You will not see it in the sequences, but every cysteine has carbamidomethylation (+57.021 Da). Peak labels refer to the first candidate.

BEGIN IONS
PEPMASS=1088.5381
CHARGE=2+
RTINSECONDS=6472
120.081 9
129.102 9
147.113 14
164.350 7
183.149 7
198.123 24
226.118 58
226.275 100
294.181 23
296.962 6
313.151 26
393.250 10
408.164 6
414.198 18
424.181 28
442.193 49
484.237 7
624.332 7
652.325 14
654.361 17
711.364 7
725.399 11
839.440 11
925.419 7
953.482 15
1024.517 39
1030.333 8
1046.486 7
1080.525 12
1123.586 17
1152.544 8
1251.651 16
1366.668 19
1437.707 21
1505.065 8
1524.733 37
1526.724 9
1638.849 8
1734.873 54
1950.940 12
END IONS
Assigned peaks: y1 +K (147.113) | y2 +F (294.181) | y3 +V (393.250) | y6 +GGF (654.361) | y7 +A (725.399) | y8 +N (839.440) | y9 +N (953.482) | y10 +A (1024.517) | y11 +V (1123.586) | y12 +Q (1251.651) | y13 +D (1366.668) | y14 +A (1437.707) | y15 +S (1524.733) | y17 +PI (1734.873) | y19 +SE (1950.940) | b2 +PQ (226.118) | b3 +S (313.151) | b4 +E (442.193) | b6 +PI (652.325) | b9 +SAD (925.419) | b11 +QV (1152.544) | y1-H2O (129.102) | b4-H2O (424.181) | a2 (198.123) | a4 (414.198) | a6 (624.332) | PISAD internal (484.237) | imm. F (120.081)
Candidate sequences:
- PQSEPISADQVANNAGGFVFK - secure
PTMs: none; Calculated monoisotopic mass: 2175.0596 Da; Error: +0.9 ppm; Backbone bonds with an ion: 16 of 20; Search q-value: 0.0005; Neutral mass: 2175.062 Da; Peptide ends: one end was not made by the enzyme; Order not fixed by the main ion series: P1-Q2, P5-I6, G16-F18

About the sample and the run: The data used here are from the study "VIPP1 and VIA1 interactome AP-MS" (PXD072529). The study covers Synechocystis sp. PCC 6803 and Chlamydomonas reinhardtii. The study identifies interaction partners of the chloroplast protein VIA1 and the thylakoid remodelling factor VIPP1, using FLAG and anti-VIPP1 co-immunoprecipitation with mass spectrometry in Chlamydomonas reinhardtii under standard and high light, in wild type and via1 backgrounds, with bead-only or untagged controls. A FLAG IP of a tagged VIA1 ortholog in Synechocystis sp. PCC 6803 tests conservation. Sample conditions: extract: co-immunoprecipitation eluate, in-gel trypsin digest. Protease for the digest: trypsin. The fragmentation method was HCD.